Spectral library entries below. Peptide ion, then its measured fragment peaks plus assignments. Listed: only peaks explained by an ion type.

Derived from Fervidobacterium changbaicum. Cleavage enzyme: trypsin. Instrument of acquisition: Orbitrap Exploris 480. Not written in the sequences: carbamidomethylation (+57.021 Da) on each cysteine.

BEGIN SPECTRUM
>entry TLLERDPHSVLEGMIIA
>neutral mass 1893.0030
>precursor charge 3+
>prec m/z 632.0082
     mass intensity       ion
=============================
  187.144         4        a2
  203.139        28        y2
  215.139         5        b2
  235.119         4 internal-PH
  300.156         6 internal-LEG
  481.757         7      b8^2
  516.269         5  b9-H2O^2
  516.768         6 b9-H2O^2+i
  525.274        23      b9^2
  565.799        21 b10-H2O^2
  574.807        25     b10^2
  687.353         3 b12-NH3^2
  695.873        14     b12^2
  715.367         4 b13-H2O^2
  715.871         4 b13-NH3^2
  724.379       100     b13^2
  728.392        56        b6
  789.903        15     b14^2
  962.504        10        b8
 1148.595         4       b10
 1149.597         5     b10+i
END SPECTRUM
Chance of being right: 0.99